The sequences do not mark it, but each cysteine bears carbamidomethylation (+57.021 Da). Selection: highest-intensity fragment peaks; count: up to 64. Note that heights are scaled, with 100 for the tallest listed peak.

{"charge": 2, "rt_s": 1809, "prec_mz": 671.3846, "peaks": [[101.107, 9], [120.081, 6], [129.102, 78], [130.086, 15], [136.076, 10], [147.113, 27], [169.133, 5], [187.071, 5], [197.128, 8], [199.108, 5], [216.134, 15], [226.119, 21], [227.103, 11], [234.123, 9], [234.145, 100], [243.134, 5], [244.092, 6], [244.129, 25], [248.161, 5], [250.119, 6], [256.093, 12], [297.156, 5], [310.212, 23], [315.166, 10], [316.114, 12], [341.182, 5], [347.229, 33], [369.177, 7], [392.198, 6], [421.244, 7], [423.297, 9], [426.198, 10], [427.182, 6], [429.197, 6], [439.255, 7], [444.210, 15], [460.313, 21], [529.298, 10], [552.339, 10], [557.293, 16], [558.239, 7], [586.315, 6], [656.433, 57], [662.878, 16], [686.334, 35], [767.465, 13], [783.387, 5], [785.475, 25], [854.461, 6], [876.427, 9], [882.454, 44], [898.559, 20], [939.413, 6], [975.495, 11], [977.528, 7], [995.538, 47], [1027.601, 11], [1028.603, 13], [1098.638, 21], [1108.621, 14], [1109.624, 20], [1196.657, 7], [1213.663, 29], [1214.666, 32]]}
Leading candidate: KDAEIEPVLISK [50%]; alternatively KDAELEPVLISK [50%]
Mass alone cannot separate the I and L versions.
Explained peaks (best match): 147.113 -> y1, 234.145 -> y2, 347.229 -> y3, 460.313 -> y4, 656.433 -> y6, 785.475 -> y7, 898.559 -> y8, 1027.601 -> y9, 1098.638 -> y10, 1213.663 -> y11, 244.129 -> b2, 315.166 -> b3, 444.210 -> b4, 557.293 -> b5, 686.334 -> b6, 783.387 -> b7, 392.198 -> b7(2+), 882.454 -> b8, 995.538 -> b9, 1108.621 -> b10, 129.102 -> y1-H2O, 130.086 -> y1-NH3, 767.465 -> y7-H2O, 226.119 -> b2-H2O, 227.103 -> b2-NH3, 297.156 -> b3-H2O, 426.198 -> b4-H2O, 427.182 -> b4-NH3, 977.528 -> b9-H2O, 101.107 -> a1, 216.134 -> a2, 529.298 -> a5, 854.461 -> a8, 169.133 -> PV-CO internal, 187.071 -> DA internal, 197.128 -> PV internal, 243.134 -> EI internal, 310.212 -> PVL internal, 316.114 -> DAE internal, 423.297 -> PVLI internal, 429.197 -> DAEI internal, 439.255 -> IEPV internal, 1028.603 -> y9 13C, 1214.666 -> y11 13C

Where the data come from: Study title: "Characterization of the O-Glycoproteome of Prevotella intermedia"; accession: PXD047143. Sample source (organism): Prevotella intermedia ATCC 25611 = DSM 20706. Sample details: strain: ATCC 25611. enzyme=trypsin. The peptides were measured on Orbitrap Fusion Lumos.